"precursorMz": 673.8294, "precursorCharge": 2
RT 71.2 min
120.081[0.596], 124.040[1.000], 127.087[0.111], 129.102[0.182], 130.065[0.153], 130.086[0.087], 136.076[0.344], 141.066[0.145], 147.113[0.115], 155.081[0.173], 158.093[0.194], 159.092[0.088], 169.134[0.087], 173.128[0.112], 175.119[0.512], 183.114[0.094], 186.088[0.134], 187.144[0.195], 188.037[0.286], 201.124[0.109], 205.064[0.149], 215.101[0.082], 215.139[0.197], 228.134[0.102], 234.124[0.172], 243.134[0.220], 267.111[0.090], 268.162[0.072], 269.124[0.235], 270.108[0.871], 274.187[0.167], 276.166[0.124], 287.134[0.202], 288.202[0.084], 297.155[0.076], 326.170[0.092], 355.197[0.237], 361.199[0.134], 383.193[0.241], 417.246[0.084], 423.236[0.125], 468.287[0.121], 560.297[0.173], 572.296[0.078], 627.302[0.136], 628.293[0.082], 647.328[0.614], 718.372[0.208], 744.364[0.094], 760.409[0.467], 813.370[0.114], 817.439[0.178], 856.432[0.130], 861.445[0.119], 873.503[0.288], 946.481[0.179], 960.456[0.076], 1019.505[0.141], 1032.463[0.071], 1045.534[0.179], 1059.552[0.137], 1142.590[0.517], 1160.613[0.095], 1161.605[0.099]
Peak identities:
  175.119 y1 +R
  276.166 y2 +T
  423.236 y3 +F
  560.297 y4 +H
  647.328 y5 +S
  760.409 y6 +L
  873.503 y7 +L
  1045.534 y9 +GD
  1142.590 y10 +P
  205.064 b2 +GM[Oxidation]
  158.093 y1-17
  141.066 b2-64
  270.108 PGD internal
  383.193 PGDL internal
  120.081 F immonium
Call: GM[Oxidation]PGDLLSHFTR
Certainty: 99%
Bond coverage: 9 of 11
Source protein: ATP-dependent RNA helicase DeaD (deaD, B4F2C5)
Location: 531-542
Protein's organism: Proteus mirabilis
Measured neutral mass: 1345.644 Da
Residues whose order the peaks leave open: G1-M2, G4-D5

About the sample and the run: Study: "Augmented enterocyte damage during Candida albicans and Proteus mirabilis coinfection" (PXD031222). Species in the dataset: Candida albicans and Proteus mirabilis HI4320. Sample conditions: strain: HI4320; medium: KBM cell culture medium; treatment: none (unconditioned medium); time: 5 h. Enzyme: trypsin. Source instrument: Q Exactive HF.